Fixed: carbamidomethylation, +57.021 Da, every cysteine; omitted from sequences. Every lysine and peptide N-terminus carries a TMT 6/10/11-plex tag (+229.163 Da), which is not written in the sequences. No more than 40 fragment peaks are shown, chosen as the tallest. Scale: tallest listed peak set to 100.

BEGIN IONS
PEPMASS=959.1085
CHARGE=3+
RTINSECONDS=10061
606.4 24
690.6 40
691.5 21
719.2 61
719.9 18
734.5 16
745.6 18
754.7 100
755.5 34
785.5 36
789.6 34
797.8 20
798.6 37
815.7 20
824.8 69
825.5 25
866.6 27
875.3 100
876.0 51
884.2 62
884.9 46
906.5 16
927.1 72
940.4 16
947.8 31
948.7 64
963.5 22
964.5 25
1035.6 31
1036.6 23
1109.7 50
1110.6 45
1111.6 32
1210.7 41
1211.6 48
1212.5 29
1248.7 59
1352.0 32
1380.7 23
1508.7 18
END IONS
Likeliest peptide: ADDLDFETGDAGASATFPMQCSALR
ID confidence: strong, 90%
Monoisotopic mass: 2874.3003 Da
Matched intensity: 34%
Bonds covered: 9 of 24
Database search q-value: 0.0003
Order taken from the database: A1-F6, T8-G12, F17-M19, C21-R25
Fragment assignments: 606.4 = y5, 719.2 = b12 2+, 734.5 = y6, 745.6 = b13-H2O 2+, 754.7 = b13 2+, 797.8 = b14 2+, 884.2 = b16 2+, 906.5 = b6, 948.7 = b17-H2O 2+, 1035.6 = b7, 1036.6 = b7 13C, 1109.7 = y9, 1210.7 = y10

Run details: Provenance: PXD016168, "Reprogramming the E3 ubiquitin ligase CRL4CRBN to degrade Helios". The biological source of the sample is Homo sapiens. Digestion was done with trypsin. The measurements used Orbitrap Fusion Lumos as the mass spectrometer and CID for fragmentation. The fragment scans are low resolution (about ±0.5 m/z).